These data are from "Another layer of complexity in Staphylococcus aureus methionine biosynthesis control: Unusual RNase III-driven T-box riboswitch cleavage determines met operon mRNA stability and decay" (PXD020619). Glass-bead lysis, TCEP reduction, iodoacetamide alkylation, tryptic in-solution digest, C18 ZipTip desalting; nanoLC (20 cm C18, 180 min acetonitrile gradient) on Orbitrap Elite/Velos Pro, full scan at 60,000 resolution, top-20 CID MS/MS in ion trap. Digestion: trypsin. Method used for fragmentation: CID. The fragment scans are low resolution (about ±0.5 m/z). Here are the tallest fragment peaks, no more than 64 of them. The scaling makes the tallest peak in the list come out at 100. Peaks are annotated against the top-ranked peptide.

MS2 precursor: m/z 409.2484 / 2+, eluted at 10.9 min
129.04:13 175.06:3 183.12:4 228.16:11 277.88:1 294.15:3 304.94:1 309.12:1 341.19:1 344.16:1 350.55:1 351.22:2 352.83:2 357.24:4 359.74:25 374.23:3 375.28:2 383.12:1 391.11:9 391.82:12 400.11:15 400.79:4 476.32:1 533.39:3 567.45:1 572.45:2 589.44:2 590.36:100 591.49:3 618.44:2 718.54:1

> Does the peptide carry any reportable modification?
No reportable modification.

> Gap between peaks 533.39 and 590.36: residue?
A residue mass of 57.02, that of glycine (G), matches the observed gap of 56.97.

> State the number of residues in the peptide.
Residues: 8.

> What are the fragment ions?
175.06: y1; 375.28: y3; 533.39: y5; 590.36: y6; 359.74: y7++; 228.16: b2; 357.24: y3-H2O; 400.11: prec-H2O++; 591.49: y6 13C

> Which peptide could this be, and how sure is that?
VKGGTVTR, probability 0.99